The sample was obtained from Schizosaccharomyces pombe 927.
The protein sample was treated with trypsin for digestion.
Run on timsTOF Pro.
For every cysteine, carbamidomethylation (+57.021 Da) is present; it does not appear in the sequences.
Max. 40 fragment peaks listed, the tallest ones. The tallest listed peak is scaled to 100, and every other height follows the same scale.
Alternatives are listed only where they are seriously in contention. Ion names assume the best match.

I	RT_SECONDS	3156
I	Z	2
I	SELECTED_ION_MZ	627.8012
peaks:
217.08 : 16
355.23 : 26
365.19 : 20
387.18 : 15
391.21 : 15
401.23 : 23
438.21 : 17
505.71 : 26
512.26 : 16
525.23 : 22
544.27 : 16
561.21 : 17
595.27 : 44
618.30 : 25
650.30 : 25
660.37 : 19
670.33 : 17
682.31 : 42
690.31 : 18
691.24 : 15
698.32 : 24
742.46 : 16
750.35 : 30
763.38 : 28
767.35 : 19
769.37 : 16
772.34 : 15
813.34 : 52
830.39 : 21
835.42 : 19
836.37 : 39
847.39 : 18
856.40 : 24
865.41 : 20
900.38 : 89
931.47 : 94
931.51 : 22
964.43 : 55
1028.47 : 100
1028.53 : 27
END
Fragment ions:
595.27	y4
813.34	y6 +MS
355.23	b3 +LIQ
618.30	y5-CH4SO
836.37	y7-CH4SO
964.43	y8-CH4SO
505.71	y8-H2O++
Peptide call: LIQSMSCM(ox)LR
Match confidence: high
Other contenders: n/a
Mods: oxidation on M8; Molecular formula: C50H91N15O16S3; Calculated mass: 1253.5930 Da; Matched intensity: 23%; Bond coverage: 3 of 9; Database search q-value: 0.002; Protein: Uncharacterized protein C2H8.04 (SPCC2H8.04, Q9Y7R1); Residues: 176-185; Organism: Schizosaccharomyces pombe; Observed mass: 1253.588 Da; Stretches of unproven order: L1-Q3, M5-S6, C7-R10